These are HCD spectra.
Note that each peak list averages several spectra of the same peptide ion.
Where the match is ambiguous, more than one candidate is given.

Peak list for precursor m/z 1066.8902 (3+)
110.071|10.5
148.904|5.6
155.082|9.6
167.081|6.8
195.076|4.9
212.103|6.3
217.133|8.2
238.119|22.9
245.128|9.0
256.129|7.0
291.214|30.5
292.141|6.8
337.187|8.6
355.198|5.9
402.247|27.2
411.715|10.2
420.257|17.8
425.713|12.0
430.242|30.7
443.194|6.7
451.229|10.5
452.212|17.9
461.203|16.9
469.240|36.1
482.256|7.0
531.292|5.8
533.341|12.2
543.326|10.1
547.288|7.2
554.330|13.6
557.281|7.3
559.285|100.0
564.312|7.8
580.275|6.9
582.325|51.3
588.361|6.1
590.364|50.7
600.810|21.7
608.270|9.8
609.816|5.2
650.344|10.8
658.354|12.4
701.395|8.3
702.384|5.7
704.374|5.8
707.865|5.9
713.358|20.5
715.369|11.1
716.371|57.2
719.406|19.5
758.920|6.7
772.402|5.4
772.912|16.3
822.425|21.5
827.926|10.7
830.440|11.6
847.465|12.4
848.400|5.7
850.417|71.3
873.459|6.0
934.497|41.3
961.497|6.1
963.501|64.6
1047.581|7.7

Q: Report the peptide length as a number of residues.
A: Number of residues: 27.

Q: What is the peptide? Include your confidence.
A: [iTRAQ4plex]-DGIEPGHIPGTVNIPFTDFLSQEGLEK[iTRAQ4plex]
P(correct): 99%

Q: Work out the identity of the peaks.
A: 110.071 -> imm H, 155.082 -> int PG, 217.133 -> int PF-CO, 238.119 -> int PGT-H2O, 245.128 -> int PF, 256.129 -> int PGT, 291.214 -> y1, 292.141 -> int PGH, 355.198 -> int PGTV, 402.247 -> a3, 420.257 -> y2, 425.713 -> b7²⁺, 430.242 -> b3, 461.203 -> int PFTD, 469.240 -> int PGTVN, 482.256 -> b8²⁺, 531.292 -> a4, 533.341 -> y3, 559.285 -> b4, 582.325 -> int PGTVNI, 590.364 -> y4, 600.810 -> b11-H2O²⁺, 608.270 -> int PFTDF, 609.816 -> b11²⁺, 650.344 -> b12-H2O²⁺, 701.395 -> y5-H2O, 702.384 -> y5-NH3, 707.865 -> b13-NH3²⁺, 713.358 -> b6, 716.371 -> b13²⁺, 719.406 -> y5, 772.912 -> b14²⁺, 822.425 -> a7, 827.926 -> y13²⁺, 830.440 -> y6-NH3, 847.465 -> y6, 850.417 -> b7, 934.497 -> y7, 961.497 -> y25³⁺, 963.501 -> b8, 1047.581 -> y8